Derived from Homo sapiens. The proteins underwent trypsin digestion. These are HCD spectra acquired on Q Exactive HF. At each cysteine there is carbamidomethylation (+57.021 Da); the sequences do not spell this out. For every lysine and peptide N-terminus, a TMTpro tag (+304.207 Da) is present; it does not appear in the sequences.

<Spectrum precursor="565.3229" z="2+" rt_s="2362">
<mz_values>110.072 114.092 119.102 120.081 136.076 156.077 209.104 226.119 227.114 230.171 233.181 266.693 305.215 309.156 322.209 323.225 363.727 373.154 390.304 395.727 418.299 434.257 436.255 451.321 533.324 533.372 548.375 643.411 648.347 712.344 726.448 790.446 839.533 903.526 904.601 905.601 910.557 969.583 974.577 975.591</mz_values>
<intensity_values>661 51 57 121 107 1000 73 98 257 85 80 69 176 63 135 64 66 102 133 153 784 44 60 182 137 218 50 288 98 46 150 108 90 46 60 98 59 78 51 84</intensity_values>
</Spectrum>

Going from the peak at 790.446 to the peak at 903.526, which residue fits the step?
With a residue mass of 113.084, leucine or isoleucine (L/I) matches the gap of 113.080.

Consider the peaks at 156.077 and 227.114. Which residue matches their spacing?
The spacing comes out at 71.037. That corresponds to alanine (A), residue mass 71.037.

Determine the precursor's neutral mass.
Mass (neutral) 1128.631 Da, computed as (m/z − 1.00728) × 2.

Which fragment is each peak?
y1 156.077, y2 227.114, y6 712.344, b1 418.299, b3 643.411, b4 790.446, b5 903.526, y2-H2O 209.104, y6-CH4SO 648.347, b4-CH4SO 726.448, b5-CH4SO 839.533, a1 390.304, precursor-CH4SO 2+ 533.324, int PQ 226.119, int PQM(+15.99) 373.154, immonium H 110.072, cleaved tag 305.215

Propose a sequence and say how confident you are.
LPQM(+15.99)LAH 99%

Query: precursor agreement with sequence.
Taking 565.3216 as the calculated m/z, the error equals +2.3 ppm.